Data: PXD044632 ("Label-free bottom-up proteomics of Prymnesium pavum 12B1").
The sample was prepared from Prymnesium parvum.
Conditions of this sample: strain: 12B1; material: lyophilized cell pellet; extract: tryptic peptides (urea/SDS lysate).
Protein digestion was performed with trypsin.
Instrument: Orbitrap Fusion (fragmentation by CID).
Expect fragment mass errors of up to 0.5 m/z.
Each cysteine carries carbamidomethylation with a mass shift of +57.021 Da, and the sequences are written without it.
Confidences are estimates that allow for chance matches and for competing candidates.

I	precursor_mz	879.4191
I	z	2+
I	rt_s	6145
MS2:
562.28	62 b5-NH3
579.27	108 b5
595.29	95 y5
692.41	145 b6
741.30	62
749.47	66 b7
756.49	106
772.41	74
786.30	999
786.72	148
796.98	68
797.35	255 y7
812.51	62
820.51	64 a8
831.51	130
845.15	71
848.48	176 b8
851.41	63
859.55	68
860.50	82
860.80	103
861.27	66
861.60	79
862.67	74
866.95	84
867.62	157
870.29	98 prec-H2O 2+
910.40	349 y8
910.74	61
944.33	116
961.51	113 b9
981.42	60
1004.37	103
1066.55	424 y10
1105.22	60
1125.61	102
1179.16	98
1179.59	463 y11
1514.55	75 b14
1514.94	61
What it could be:
* YSDNVLGVISDM(ox)GFPK (high)
Modifications: oxidation on M12 | Precursor mass error: -6.0 ppm | Bond coverage: 7 of 15 | Protein's organism: Prymnesium parvum | Neutral mass: 1756.824 Da